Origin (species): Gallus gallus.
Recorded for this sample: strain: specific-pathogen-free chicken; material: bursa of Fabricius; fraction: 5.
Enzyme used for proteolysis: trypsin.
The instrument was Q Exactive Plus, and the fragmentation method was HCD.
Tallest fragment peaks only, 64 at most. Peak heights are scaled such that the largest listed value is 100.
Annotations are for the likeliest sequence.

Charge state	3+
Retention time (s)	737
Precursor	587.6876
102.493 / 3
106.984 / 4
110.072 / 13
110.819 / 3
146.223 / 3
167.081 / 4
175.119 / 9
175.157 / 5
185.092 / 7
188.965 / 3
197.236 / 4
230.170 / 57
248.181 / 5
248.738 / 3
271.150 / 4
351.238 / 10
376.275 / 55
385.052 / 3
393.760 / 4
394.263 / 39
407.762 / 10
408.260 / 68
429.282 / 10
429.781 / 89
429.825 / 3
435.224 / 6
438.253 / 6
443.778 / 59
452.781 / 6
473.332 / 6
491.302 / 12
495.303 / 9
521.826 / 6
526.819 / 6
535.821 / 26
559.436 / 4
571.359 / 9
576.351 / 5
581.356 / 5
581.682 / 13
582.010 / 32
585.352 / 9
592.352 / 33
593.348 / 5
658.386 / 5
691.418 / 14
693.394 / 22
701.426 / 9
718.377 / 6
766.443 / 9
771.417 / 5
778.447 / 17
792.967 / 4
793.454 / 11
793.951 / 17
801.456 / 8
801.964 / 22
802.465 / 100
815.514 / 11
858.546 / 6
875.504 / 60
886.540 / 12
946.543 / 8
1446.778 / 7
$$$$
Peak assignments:
ion	m/z
y1	376.275
y2	491.302
y3	592.352
y4	691.418
y5	778.447
y6	875.504
y6++	438.253
y7	946.543
b2++	351.238
b3	815.514
b3++	408.260
b4	886.540
b4++	443.778
b6++	535.821
b7++	585.352
b9++	693.394
b6-H2O++	526.819
b7-H2O++	576.351
a1	559.436
parent-H2O+++	581.682
parent-NH3+++	582.010
int PS-H2O	167.081
int PS	185.092
intact tag	230.170
Matches:
  (tmt)-K(tmt)NNAPSVTDK(tmt)	confident, 99%
Formula: C68[13C]12H136N17[15N]3O23; Calculated mass: 1760.0401 Da; Precursor mass error: +0.5 ppm; Intensity explained: 53%; From protein: RING-type E3 ubiquitin transferase (RNF213, A0A8V1ALH0); Residues: 426-435; Neutral mass: 1760.041 Da